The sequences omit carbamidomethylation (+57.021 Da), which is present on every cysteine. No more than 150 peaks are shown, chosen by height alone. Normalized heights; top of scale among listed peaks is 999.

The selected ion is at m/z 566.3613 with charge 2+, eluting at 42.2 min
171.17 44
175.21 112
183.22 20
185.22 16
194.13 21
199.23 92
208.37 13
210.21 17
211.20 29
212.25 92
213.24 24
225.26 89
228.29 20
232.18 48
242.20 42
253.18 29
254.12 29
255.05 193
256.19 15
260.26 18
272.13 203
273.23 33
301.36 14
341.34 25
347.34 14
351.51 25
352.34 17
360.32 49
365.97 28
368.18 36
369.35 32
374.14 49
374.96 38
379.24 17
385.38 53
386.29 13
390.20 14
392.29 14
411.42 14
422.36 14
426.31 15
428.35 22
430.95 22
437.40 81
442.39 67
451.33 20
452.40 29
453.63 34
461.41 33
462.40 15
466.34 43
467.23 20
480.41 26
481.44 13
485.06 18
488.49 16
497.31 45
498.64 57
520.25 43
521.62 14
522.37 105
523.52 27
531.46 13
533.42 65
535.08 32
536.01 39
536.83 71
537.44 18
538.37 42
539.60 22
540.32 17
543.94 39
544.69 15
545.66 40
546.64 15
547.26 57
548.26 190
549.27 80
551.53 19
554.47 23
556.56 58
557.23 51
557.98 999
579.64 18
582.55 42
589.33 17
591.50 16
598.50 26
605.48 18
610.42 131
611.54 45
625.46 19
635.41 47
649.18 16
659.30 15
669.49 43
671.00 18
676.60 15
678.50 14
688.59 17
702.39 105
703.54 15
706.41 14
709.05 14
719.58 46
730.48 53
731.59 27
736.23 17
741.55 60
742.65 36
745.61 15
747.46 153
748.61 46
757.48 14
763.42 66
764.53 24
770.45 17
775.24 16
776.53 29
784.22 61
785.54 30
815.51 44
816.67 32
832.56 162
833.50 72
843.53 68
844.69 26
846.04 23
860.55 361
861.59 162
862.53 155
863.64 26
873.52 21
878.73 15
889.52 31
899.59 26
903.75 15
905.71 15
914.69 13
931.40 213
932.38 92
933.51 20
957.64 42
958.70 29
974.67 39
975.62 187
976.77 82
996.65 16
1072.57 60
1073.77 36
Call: RLVQIHIPR (almost certain)
Elemental formula: C51H90N18O11 | Mass error: +3.9 ppm | Explained intensity: 33% | Cleavages seen: 8 of 8 | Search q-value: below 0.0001 | Source protein: Alpha-1-antitrypsin 1-2 (Serpina1b, P22599) | Residues: 300-308 | Protein's organism: Mus musculus
Fragment assignments:
175.21	y1
242.20	a2
253.18	b2-NH3
254.12	y2-H2O
272.13	y2
341.34	a3
385.38	y3
386.29	y3 isotope
497.31	b4
522.37	y4
523.52	y4 isotope
610.42	b5
611.54	b5 isotope
635.41	y5
730.48	b6-NH3
731.59	b6-NH3 isotope
747.46	b6
748.61	b6 isotope
763.42	y6
764.53	y6 isotope
832.56	a7
843.53	b7-NH3
844.69	b7-NH3 isotope
860.55	b7
861.59	b7 isotope
862.53	y7
863.64	y7 isotope
957.64	b8
958.70	b8 isotope
975.62	y8
976.77	y8 isotope

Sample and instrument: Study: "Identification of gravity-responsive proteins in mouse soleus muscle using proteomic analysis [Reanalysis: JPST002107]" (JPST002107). The sample is from Mus musculus. Experimental condition: strain: C57BL/6J; material: soleus muscle; treatment: spaceflight. Enzyme used for proteolysis: trypsin. Tandem mass spectra were obtained on LTQ Orbitrap Elite. Fragment masses are of low resolution, good to about 0.5 m/z.